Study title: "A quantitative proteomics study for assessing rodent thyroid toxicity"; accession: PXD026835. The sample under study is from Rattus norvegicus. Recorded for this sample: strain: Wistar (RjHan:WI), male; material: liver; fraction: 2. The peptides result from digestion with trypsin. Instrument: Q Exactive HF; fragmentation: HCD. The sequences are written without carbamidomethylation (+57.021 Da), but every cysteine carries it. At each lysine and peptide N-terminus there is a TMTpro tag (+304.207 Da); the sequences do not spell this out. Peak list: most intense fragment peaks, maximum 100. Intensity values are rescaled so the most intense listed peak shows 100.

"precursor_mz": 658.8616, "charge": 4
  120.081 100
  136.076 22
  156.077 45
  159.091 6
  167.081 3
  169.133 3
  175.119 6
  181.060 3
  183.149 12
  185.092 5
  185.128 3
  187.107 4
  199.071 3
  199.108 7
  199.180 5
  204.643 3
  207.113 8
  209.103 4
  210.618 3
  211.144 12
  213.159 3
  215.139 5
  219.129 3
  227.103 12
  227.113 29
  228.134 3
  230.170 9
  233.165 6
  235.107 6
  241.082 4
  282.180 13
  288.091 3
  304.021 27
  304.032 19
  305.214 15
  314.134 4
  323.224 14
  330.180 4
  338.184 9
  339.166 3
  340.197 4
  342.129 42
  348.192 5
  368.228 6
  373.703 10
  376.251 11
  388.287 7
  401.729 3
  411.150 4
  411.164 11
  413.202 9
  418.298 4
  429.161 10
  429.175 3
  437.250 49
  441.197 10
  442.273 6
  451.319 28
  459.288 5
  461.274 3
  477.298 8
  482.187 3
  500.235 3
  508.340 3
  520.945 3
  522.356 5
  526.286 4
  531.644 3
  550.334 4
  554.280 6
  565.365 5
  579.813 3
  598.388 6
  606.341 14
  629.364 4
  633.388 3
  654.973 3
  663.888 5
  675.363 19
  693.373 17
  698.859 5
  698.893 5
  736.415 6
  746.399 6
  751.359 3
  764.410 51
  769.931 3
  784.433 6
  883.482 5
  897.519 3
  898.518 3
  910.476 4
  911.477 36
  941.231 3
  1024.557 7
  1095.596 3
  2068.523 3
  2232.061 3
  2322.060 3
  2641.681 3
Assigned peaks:
y1	156.077
y2	227.113
y3	340.197
y4	437.250
y4²⁺	219.129
y5	550.334
y7	784.433
y8	897.519
b1	376.251
b2	477.298
b3	606.341
b4	693.373
b5	764.410
b6	911.477
b7	1024.557
b8	1095.596
y2-H2O	209.103
b2-H2O	459.288
b4-H2O	675.363
b5-H2O	746.399
a5	736.415
a6	883.482
internal SP-H2O	167.081
internal LP-CO	183.149
internal SP	185.092
internal IA	185.128
internal PE-CO	199.108
internal SF-CO	207.113
internal LP	211.144
internal VL	213.159
internal PE	227.103
internal SF	235.107
internal PLA	282.180
internal SPE	314.134
internal ISF-H2O	330.180
internal PED	342.129
internal ISF	348.192
internal SPED	429.161
internal PEDV	441.197
internal LISF	461.274
internal PEDVL	554.280
F immonium	120.081
intact tag	305.214
y8 iso1	898.518
Matches:
1. ATESAFIASPEDVLISFLPLAH - 99%
PTMs: only the fixed ones
Monoisotopic mass: 2631.4121 Da
Precursor error: +2.0 ppm
Intensity explained: 65%
Bond coverage: 15 of 21
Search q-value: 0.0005
Protein match: Long-chain-fatty-acid--CoA ligase 1 (Acsl1, P18163)
Taxon: Rattus norvegicus
Neutral mass: 2631.417 Da
Peptide ends: one end was not made by the enzyme
Residues whose order the peaks leave open: S9-L14, S16-F17